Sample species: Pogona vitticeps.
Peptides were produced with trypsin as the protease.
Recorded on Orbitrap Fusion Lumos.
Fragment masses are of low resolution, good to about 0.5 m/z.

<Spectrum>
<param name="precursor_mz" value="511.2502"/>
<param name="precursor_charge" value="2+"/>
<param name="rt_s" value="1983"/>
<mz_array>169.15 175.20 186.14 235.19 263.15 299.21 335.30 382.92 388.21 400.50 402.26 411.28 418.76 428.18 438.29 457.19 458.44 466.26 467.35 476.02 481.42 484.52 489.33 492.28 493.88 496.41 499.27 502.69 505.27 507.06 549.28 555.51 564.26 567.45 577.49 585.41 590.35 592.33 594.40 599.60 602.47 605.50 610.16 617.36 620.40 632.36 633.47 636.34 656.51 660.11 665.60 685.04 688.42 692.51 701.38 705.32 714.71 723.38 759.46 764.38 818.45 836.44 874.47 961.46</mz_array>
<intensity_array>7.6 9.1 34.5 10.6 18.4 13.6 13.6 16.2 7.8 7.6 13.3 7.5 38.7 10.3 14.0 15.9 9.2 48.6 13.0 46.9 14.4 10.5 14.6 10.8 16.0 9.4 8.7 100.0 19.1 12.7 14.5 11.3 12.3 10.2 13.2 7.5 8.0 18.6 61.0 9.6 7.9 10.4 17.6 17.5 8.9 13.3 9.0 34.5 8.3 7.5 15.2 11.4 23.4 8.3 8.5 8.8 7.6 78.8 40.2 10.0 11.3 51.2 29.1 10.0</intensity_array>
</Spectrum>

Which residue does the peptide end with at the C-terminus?
That is arginine (R).

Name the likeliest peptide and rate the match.
ANLEKMC[+57.0215]R - firm, 99%

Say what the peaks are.
b2-NH3 169.15, y1 175.20, b2 186.14, b3 299.21, b4-NH3 411.28, y6^2 418.76, b4 428.18, y3 466.26, y3 iso1 467.35, y7^2 476.02, p-H2O^2 502.69, y4 594.40, y5-H2O 705.32, y5 723.38, y6-H2O 818.45, y6 836.44

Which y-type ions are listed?
y1, y3, y4, y5, y6 and y7.

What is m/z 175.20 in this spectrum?
Peak m/z 175.20 -> y1: the last residue (R), charge 1+.

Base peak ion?
m/z 502.69 = p-H2O^2; the whole peptide after loss of water.